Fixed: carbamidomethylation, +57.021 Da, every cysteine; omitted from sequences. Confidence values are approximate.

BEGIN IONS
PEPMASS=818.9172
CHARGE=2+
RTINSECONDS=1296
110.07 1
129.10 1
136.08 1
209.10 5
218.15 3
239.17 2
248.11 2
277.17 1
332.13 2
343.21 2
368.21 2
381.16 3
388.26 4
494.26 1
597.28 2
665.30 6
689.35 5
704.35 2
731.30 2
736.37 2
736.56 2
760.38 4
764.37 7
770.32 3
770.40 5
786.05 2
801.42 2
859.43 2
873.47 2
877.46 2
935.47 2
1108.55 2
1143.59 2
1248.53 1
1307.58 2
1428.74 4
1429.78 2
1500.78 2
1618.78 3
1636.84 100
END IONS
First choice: HAGDLGNVIAGEDGIAK
Reliability: 90%
Alternative assignments: nothing close
Mods: none | Calculated mass: 1635.8216 Da | Error: -1.1 ppm | Intensity explained: 73% | Cleavages seen: 7 of 16 | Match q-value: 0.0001 | Measured neutral mass: 1635.820 Da | Order not fixed by the main ion series: H1-A2, G3-L5, G6-N7, G11-I15, A16-K17
Peaks accounted for: 218.15 y2, 689.35 y7, 760.38 y8, 873.47 y9, 1143.59 y12, 1428.74 y15, 209.10 b2, 665.30 b7, 764.37 b8, 877.46 b9, 129.10 y1-H2O, 859.43 b9-H2O, 494.26 b11-H2O^2+, 1636.84 p, 110.07 imm. H

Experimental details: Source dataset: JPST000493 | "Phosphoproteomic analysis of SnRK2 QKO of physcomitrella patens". Experimental condition: organism: Physcomitrella patens. The digesting enzyme was trypsin. The data come from TripleTOF 5600.